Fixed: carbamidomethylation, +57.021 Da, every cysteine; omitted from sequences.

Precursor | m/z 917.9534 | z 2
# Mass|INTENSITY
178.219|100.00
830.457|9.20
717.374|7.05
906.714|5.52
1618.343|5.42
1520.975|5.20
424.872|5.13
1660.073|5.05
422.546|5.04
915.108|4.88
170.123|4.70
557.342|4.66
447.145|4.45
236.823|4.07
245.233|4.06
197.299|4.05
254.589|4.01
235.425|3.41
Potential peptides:
1. VNDFETADILCPK(gg)AK - uncertain, 50%
2. VNDFETADILCPKAK(gg) - outside chance, 10%
3. anything else - uncertain, 40%
The fragments leave the site open.
Neutral mass: 1833.892 Da
Ions assigned under the best match:
- 557.342: y(4)
- 717.374: y(5)
- 830.457: y(6)

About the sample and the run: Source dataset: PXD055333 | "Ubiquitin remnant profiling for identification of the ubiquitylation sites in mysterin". The biological material was derived from Homo sapiens. The sample: strain: HEK293T; material: cells; extract: K-ε-GG ubiquitin remnant peptide enrichment. Protease: trypsin. Instrument: Orbitrap Fusion Lumos, HCD.